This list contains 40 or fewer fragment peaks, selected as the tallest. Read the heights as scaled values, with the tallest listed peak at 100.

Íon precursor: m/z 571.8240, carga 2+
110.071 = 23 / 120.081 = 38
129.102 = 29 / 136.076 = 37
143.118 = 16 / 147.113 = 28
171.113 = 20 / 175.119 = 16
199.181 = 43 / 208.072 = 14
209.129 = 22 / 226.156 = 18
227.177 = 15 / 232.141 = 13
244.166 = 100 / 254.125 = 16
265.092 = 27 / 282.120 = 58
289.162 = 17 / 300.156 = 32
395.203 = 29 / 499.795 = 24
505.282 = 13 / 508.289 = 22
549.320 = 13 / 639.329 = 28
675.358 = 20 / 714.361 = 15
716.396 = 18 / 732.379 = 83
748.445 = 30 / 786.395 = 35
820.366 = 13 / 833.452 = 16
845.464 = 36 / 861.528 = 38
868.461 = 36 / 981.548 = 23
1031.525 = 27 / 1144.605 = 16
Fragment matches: 147.113 is y1 | 244.166 is y2 | 748.445 is y6 | 861.528 is y7 | 282.120 is b2 | 395.203 is b3 | 508.289 is b4 | 639.329 is b5 | 786.395 is b6 | 129.102 is y1-H2O | 226.156 is y2-H2O | 254.125 is a2 | 505.282 is int. ILMF | 110.071 is immonium H | 120.081 is immonium F
Candidate sequences:
- SH[Carbamidomethyl]ILMFLPK (confidence 40%)
- [Carbamidomethyl]-SHILMFLPK (confidence 35%)
- none of these (confidence 25%)
These differ only in where the modification sits.

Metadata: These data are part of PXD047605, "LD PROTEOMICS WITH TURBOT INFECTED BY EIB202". The sample was sourced from Scophthalmus maximus. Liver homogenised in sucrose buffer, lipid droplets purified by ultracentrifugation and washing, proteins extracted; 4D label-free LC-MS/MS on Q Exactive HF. The sample: material: liver lipid droplets; time: 48 hours post-injection; treatment: PBS injection (control). The sample was digested using trypsin. Instrument = Q Exactive HF; fragmentation = HCD.